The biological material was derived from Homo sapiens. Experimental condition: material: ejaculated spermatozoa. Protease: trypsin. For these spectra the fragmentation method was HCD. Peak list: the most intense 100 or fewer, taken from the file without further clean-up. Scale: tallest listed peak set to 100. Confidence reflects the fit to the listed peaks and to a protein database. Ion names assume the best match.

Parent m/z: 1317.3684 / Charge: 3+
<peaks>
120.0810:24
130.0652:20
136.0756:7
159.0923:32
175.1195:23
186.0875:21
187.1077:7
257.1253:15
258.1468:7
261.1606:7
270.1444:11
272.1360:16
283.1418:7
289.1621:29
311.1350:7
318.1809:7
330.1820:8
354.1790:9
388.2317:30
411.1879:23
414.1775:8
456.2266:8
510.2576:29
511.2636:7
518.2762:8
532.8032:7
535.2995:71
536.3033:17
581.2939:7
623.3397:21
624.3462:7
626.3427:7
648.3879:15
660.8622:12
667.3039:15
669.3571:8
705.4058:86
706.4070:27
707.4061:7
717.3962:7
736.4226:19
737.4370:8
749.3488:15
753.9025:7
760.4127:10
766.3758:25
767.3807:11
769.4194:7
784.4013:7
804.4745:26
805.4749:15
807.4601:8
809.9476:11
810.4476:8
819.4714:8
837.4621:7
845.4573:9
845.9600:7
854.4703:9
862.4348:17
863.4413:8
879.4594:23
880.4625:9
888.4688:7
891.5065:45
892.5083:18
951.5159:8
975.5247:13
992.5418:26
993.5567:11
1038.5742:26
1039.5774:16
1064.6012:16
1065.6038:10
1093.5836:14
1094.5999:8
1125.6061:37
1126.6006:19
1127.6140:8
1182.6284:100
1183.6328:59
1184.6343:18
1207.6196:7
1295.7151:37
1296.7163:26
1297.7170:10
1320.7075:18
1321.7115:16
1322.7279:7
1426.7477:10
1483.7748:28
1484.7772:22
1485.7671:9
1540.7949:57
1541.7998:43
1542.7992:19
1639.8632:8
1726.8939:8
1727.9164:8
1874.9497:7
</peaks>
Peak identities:
y1 175.1195
y2 289.1621
y3 388.2317
y4 535.2995
y5 648.3879
y6 705.4058
y7 804.4745
y8 891.5065
y9 1038.5742
y10 1125.6061
y11 1182.6284
y12 1295.7151
y13 1426.7477
y14 1483.7748
y15 1540.7949
y16 1639.8632
y17 1726.8939
b2 186.0875
b3 257.1253
b4 354.1790
b7 667.3039
b8 766.3758
b9 879.4594
b10 992.5418
b11 1093.5836
b13 1320.7075
y2-NH3 272.1360
y4-NH3 518.2762
b8-NH3 749.3488
b9-NH3 862.4348
b10-NH3 975.5247
int SV 187.1077
int SVA 258.1468
int IF 261.1606
int NAP 283.1418
int GLF 318.1809
int PPSE 411.1879
int PPSEV 510.2576
int PPSEVL 623.3397
immonium F 120.0810
immonium W 159.0923
int PPSEV 13C 511.2636
y4 13C 536.3033
int PPSEVL 13C 624.3462
y6 13C 706.4070
y6 13C2 707.4061
b8 13C 767.3807
y7 13C 805.4749
b9-NH3 13C 863.4413
b9 13C 880.4625
y8 13C 892.5083
y9 13C 1039.5774
y10 13C 1126.6006
y11 13C 1183.6328
y11 13C2 1184.6343
y12 13C 1296.7163
y12 13C2 1297.7170
b13 13C 1321.7115
y14 13C 1484.7772
y15 13C 1541.7998
y15 13C2 1542.7992
ID: ANAPPSEVLLTNLWSLSVAIFSVGGMIGSFSVGLFVNR (prob. 99%)
Calculated monoisotopic mass: 3949.0812 Da; Error: +0.6 ppm; Backbone bonds with an ion: 26 of 37; Protein: Solute carrier family 2, facilitated glucose transporter member 14 (SLC2A14, Q8TDB8); Species: Homo sapiens